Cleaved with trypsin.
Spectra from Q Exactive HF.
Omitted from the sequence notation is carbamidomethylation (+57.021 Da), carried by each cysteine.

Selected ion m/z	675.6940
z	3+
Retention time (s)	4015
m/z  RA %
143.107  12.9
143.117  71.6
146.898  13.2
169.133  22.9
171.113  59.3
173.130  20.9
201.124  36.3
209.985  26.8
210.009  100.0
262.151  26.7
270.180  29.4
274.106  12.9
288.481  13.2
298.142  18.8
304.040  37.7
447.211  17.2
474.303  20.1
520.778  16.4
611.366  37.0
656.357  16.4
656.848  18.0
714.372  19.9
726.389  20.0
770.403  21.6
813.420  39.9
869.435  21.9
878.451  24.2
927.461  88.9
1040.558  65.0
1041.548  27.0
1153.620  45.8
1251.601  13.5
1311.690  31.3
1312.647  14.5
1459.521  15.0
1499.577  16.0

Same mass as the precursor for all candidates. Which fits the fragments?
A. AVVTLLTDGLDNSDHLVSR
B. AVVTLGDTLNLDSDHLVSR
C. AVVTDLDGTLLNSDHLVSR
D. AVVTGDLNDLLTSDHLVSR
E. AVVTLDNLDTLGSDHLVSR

Answer: C (AVVTDLDGTLLNSDHLVSR). Count the b and y ions that match: 9 for A, 10 for B, 16 for C, 10 for D and 9 for E.

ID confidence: very high
Assigned peaks: 262.151 [y2], 474.303 [y4], 611.366 [y5], 726.389 [y6], 813.420 [y7], 927.461 [y8], 1040.558 [y9], 520.778 [y9++], 1153.620 [y10], 1311.690 [y12], 656.357 [y12++], 770.403 [y14++], 878.451 [y16++], 171.113 [b2], 270.180 [b3], 714.372 [b7], 869.435 [y16-H2O++], 143.117 [a2], 173.130 [int(VT-CO)], 201.124 [int(VT)]